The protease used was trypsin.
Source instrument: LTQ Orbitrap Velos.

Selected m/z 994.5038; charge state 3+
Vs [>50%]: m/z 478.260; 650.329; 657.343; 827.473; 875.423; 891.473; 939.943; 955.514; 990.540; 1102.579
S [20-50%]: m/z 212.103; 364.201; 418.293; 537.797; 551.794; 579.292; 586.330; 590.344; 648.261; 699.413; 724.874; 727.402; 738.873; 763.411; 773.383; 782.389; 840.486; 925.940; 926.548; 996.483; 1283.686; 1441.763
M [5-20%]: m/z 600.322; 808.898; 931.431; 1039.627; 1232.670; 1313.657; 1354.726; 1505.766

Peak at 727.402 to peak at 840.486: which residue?
Gap 113.084: leucine or isoleucine (L/I), residue mass 113.084.

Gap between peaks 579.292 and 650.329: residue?
The match is alanine (A): gap 71.037, residue mass 71.037.

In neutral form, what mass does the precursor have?
2980.490 Da, found by subtracting 1.00728 from the m/z and multiplying the difference by 3.

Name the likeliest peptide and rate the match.
[+304.2054]-IGN[+0.9840]HIDFPNYSADELVQIASVM[+15.9949]AR
ID confidence: 0.98

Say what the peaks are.
PN internal 212.103, b4^2 364.201, b1 418.293, b6^2 478.260, b7^2 551.794, y5 579.292, y6-CH4SO 586.330, b3 590.344, b8^2 600.322, PNYSAD internal 648.261, y6 650.329, b9^2 657.343, y7-CH4SO 699.413, b4 727.402, b10^2 738.873, y7 763.411, b11-H2O^2 773.383, b11^2 782.389, b12-H2O^2 808.898, y8-CH4SO 827.473, b5 840.486, b13^2 875.423, y8 891.473, b14-NH3^2 931.431, b14^2 939.943, b6 955.514, y9 990.540, b15^2 996.483, y10-CH4SO 1039.627, b7 1102.579, y11 1232.670, y12-CH4SO 1283.686, y13-CH4SO 1354.726, y14-CH4SO 1441.763, y14 1505.766

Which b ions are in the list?
b1, b3, b4, b5, b6, b7, b8, b9, b10, b11, b13, b14 and b15.

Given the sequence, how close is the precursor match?
-0.4 ppm, based on a calculated m/z of 994.5042.